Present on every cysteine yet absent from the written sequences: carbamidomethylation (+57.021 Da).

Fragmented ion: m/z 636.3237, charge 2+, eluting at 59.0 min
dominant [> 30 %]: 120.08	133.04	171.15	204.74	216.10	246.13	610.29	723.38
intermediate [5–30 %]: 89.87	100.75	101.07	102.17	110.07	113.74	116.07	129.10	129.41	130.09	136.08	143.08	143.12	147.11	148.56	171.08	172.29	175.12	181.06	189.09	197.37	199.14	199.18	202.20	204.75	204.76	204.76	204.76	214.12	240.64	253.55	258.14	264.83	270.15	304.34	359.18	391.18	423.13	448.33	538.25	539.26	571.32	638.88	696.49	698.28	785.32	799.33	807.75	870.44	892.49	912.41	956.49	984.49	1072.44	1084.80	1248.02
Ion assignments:
y1	175.12
y4	539.26
y5	610.29
y6	723.38
y7	870.44
y8	984.49
b2	189.09
b2-H2O	171.08
b3-H2O	270.15
immonium F	120.08
immonium Y	136.08
Rank 1: STVNFIAYSNR
Probability correct: 99%
PTMs: none
Elemental formula: C56H86N16O18
Calculated monoisotopic mass: 1270.6306 Da
Mass error: +1.8 ppm
Share of listed intensity explained: 21%
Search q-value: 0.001
Measured neutral mass: 1270.633 Da

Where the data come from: Enzymatic digestion was performed using trypsin. Mass spectrometer used: Q Exactive.